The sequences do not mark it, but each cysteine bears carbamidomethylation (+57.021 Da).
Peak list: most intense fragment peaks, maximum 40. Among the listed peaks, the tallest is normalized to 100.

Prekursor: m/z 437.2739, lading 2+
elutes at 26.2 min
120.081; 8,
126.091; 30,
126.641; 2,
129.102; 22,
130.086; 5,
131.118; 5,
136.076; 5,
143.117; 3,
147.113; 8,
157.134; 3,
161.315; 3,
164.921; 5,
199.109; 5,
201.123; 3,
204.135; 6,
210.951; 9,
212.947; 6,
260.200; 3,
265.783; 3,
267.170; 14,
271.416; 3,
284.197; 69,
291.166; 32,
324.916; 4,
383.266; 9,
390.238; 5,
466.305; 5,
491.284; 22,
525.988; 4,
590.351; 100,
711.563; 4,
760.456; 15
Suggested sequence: [+42.0106]-LKVTVSGK - likely; LK[+42.0106]VTVSGK - long shot
Neutral mass: 872.533 Da
Fragment matches for the first candidate:
mz,ion
590.35,y6
284.20,b2
291.17,y3
491.28,y5
129.10,y1-H2O
267.17,b2-NH3
383.27,b3
147.11,y1
204.14,y2
390.24,y4
466.31,b4-H2O
130.09,y1-NH3
201.12,int(VT)

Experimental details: Sample from Homo sapiens. Proteins were digested with trypsin. Peptide fragmentation: HCD.